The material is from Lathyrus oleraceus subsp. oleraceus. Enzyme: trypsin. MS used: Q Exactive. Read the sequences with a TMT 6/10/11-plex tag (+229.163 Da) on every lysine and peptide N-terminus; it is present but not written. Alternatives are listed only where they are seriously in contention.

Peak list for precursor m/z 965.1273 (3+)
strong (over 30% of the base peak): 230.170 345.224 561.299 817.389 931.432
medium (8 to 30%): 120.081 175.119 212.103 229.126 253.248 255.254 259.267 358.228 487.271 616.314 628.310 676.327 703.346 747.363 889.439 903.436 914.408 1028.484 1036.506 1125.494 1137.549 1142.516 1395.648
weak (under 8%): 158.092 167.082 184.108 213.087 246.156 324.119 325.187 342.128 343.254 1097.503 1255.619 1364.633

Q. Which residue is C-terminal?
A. R, arginine.

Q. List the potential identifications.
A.
#1 QEESNNPNLGSVEETFAAADTDVAR (very high, 99%)

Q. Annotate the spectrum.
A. 120.081: immonium F, 158.092: y1-NH3, 175.119: y1, 184.108: internal NP-CO, 212.103: internal NP, 230.170: whole tag, 246.156: y2, 325.187: internal PNL, 345.224: y3, 358.228: b1, 487.271: b2, 561.299: y5, 616.314: b3, 676.327: y6, 703.346: b4, 747.363: y7, 817.389: b5, 889.439: y9, 903.436: a6, 914.408: b6-NH3, 931.432: b6, 1028.484: b7, 1036.506: y10, 1125.494: b8-NH3, 1137.549: y11, 1255.619: b9, 1395.648: y13

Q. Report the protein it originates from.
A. 1,4-alpha-glucan-branching enzyme 1, chloroplastic/amyloplastic (SBEII, Q41059, Pisum sativum), residues 763 to 787; it is shared, with other genes numbering 1.

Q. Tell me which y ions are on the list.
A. y1, y2, y3, y5, y6, y7, y9, y10, y11 and y13.

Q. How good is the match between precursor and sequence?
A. Theoretical m/z 965.1265; mass error +0.8 ppm.

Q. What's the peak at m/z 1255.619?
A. The ion b9 accounts for m/z 1255.619: the first 9 residues (QEESNNPNL), charge 1+.